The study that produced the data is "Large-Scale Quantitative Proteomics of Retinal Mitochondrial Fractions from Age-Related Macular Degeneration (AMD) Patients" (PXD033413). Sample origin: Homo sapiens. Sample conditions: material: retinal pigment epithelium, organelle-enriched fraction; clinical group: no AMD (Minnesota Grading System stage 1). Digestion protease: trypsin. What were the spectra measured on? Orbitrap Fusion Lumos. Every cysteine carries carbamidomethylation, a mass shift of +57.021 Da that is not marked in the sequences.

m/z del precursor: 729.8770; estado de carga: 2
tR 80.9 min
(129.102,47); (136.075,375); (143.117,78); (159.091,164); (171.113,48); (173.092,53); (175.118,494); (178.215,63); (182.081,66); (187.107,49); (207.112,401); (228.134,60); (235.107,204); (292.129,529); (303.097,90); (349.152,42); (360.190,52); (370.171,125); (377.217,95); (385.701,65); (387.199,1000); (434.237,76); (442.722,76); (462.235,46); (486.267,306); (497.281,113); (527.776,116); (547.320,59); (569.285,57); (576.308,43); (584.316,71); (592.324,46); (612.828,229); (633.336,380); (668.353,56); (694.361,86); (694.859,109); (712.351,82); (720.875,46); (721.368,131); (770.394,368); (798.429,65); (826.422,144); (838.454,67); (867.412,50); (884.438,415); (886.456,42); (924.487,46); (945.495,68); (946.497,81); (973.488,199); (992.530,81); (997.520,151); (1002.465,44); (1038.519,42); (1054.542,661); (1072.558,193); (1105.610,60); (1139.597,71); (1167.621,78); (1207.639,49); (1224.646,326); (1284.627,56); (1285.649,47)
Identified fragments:
m/z 175.118: y1
m/z 997.520: y8
m/z 1167.621: y10
m/z 584.316: y10++
m/z 292.129: b3
m/z 349.152: b4
m/z 462.235: b5
m/z 1284.627: b12
m/z 434.237: a5
m/z 720.875: precursor-H2O++
m/z 721.368: precursor-NH3++
Interpretation: GSFGLHAQPEFLR
How sure: moderate
Precursor neutral mass: 1457.739 Da